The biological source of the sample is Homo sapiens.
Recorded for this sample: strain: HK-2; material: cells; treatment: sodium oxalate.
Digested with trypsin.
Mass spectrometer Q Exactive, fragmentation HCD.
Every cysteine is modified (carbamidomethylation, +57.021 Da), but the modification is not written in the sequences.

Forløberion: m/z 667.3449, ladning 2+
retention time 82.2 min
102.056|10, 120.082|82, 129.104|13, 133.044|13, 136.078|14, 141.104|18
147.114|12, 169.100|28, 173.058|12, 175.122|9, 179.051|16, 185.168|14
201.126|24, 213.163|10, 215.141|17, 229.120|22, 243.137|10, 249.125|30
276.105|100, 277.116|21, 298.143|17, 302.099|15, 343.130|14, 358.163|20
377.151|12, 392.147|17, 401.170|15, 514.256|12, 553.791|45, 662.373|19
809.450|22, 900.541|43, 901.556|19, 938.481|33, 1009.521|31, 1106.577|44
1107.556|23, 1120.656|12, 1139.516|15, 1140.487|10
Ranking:
#1 DGCTPLMLASLR | 0.45
Annotation: 133.044 [imm. C(cam)], 173.058 [b2], 175.122 [y1], 900.541 [y8]